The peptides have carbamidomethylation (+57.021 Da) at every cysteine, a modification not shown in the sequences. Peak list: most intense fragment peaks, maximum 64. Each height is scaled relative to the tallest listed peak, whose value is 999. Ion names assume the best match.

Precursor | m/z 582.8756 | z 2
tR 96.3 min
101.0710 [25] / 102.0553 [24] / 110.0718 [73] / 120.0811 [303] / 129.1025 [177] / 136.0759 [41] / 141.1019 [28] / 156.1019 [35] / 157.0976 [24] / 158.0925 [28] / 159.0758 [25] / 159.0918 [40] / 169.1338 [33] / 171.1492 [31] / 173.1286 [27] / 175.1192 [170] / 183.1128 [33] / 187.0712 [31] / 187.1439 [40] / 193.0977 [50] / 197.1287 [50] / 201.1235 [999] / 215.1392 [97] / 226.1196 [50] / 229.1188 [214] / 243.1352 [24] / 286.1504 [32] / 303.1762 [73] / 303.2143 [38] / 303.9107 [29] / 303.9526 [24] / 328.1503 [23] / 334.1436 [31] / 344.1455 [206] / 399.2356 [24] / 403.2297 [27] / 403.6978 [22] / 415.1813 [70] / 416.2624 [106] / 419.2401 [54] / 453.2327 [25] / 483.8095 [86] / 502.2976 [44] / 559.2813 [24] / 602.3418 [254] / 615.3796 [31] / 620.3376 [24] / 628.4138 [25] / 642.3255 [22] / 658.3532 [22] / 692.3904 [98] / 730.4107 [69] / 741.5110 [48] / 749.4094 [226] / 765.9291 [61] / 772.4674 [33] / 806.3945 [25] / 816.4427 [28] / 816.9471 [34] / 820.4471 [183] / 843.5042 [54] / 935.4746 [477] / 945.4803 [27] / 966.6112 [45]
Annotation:
175.1192  y1
628.4138  y5
966.6112  y8
483.8095  y8++
158.0925  y1-NH3
171.1492  a2
101.0710  immonium Q
Top candidate: VVPQLVQILR (prob. 80%); alternatively VVPQLVIQLR (prob. 5%)
These differ by one swap of neighbours.
Apparently also in the isolation window: DIDAFWLQR, 2+, precursor 582.30. Ions: b2 229.1188, y2 303.1762, b3 344.1455, b4 415.1813, y3 416.2624, y4 602.3418, y5 749.4094, y6 820.4471, y7 935.4746

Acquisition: The sample analysed here came from Mus musculus. The sample: genotype: wild type; health: healthy. The digesting enzyme was trypsin. Instrument: Q Exactive HF-X; fragmentation: HCD.